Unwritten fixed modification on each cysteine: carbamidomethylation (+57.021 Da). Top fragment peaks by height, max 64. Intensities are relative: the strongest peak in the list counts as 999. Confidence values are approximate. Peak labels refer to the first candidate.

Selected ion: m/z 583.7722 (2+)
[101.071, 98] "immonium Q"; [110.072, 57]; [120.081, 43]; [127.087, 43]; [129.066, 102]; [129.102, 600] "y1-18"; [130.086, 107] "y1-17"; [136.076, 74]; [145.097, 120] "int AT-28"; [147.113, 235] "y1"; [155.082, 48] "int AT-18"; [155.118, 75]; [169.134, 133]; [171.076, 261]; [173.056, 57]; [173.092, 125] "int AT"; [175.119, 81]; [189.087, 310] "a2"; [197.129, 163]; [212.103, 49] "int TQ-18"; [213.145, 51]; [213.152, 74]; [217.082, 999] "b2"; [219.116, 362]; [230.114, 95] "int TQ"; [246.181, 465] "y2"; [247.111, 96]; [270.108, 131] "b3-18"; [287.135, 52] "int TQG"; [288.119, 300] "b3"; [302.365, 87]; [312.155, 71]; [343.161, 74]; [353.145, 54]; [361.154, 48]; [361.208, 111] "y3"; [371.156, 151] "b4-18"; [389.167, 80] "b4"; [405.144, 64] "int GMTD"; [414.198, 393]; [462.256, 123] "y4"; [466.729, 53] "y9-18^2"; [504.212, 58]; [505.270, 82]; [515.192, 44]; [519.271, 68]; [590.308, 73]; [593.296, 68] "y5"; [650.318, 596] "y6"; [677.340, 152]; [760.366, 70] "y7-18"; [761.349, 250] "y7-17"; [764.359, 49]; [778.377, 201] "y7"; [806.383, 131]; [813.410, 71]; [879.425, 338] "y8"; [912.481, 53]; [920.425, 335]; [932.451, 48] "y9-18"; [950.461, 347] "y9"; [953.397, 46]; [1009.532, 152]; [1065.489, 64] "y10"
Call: TDATQGMTDVK [very high, 99%]
Mods: none
Chemical formula: C46H79N13O20S
Calculated monoisotopic mass: 1165.5285 Da
Error: +1.2 ppm
Bonds covered: 10 of 10
Observed mass: 1165.530 Da

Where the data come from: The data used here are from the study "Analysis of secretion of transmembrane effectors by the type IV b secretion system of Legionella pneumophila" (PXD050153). The sample was obtained from Legionella pneumophila. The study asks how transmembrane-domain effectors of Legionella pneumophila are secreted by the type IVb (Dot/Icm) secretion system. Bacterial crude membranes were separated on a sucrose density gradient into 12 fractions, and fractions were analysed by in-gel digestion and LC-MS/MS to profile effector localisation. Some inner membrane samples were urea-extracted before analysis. Proteins were subjected to digestion with trypsin. Measured on Q Exactive (HCD).